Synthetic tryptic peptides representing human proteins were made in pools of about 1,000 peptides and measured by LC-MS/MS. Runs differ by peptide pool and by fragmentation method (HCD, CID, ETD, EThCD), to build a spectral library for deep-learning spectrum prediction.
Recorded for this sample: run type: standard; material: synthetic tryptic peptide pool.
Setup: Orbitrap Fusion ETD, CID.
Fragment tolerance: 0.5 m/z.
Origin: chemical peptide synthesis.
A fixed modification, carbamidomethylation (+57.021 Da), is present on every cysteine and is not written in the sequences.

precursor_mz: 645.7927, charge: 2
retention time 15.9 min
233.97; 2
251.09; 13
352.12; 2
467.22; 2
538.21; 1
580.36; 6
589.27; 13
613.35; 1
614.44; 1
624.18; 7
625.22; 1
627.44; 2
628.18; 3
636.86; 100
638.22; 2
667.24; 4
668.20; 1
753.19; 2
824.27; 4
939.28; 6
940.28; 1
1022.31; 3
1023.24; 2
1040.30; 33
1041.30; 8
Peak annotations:
624.18,y5
753.19,y6
824.27,y7
939.28,y8
1040.30,y9
589.27,y10^2
251.09,b2
352.12,b3
467.22,b4
538.21,b5
667.24,b6
1022.31,y9-H2O
580.36,y10-H2O^2
636.86,precursor-H2O^2
625.22,y5+i
668.20,b6+i
940.28,y8+i
1041.30,y9+i
Proposed peptide: IHTDAEPYGCK, probability 0.99
Modified residues: only the fixed ones | Share of listed intensity explained: 94% | Bond coverage: 6 of 10 | Neutral mass: 1289.571 Da